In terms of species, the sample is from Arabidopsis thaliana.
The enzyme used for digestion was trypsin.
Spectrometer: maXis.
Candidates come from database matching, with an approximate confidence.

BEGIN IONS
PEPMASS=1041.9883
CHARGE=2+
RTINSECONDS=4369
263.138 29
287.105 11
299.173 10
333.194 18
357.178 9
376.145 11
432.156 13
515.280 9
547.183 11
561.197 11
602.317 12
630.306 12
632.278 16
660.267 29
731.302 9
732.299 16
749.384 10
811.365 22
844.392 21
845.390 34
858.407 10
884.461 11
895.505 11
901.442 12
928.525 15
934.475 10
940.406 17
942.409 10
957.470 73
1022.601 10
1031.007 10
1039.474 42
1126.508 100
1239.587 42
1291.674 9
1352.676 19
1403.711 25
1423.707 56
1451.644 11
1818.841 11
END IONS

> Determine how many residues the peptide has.
18 residues.

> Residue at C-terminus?
That is lysine (K).

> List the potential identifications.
{"GVDC[+57.0215]DIALLSVESEDFWK": "99%"}

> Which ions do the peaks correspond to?
1126.508 y(9), 957.470 b(9), 1423.707 y(12), 1039.474 y(8), 1239.587 y(10), 660.267 b(6), 811.365 y(6), 844.392 b(8), 1352.676 y(11), 333.194 y(2), 940.406 y(7), 432.156 b(4), 547.183 b(5), 731.302 b(7)

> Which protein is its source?
Protease Do-like 2, chloroplastic (DEGP2, O82261), residues 186 to 203 (shared; other genes: 1).

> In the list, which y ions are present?
y2, y6, y7, y8, y9, y10, y11 and y12.

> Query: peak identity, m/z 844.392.
m/z 844.392 represents b(8), namely the first 8 residues (GVDCDIAL), charge 1+.

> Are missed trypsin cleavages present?
Missed cleavages: none.